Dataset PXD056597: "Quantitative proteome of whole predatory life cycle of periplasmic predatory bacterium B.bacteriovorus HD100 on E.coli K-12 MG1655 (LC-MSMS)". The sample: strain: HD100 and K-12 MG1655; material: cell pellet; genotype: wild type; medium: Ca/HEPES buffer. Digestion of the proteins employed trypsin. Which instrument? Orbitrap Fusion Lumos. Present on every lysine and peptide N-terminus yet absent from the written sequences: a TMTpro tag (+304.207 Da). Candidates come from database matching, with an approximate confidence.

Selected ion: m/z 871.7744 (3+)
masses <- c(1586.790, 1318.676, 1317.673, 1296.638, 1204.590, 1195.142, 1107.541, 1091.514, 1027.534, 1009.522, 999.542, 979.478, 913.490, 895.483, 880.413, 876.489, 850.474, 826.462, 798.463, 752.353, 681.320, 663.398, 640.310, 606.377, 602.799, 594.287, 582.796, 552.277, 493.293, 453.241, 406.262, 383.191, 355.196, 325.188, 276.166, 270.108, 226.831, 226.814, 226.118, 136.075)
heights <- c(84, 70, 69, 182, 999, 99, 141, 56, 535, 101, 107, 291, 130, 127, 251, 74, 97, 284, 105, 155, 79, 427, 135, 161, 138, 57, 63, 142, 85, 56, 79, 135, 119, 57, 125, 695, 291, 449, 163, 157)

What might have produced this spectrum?
TSLGYSNPGDLPQVQAEFETR 99%

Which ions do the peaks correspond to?
immonium Y	136.075
internal PQ	226.118
internal PGD	270.108
y2	276.166
internal PQV	325.188
internal PGDL	383.191
b1	406.262
internal PQVQ	453.241
b2	493.293
y4	552.277
y10-NH3++	594.287
y10++	602.799
b3	606.377
b4	663.398
y5	681.320
y6	752.353
a5	798.463
b5	826.462
y7	880.413
b6-H2O	895.483
b6	913.490
y8	979.478
a7	999.542
b7-H2O	1009.522
b7	1027.534
y9	1107.541
y10	1204.590
b10	1296.638
y11	1317.673
y11 isotope	1318.676
y14	1586.790

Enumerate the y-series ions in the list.
y2, y4, y5, y6, y7, y8, y9, y10, y11 and y14.

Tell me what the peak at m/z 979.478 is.
The peak at m/z 979.478 belongs to y8, i.e. the last 8 residues (VQAEFETR), charge 1+.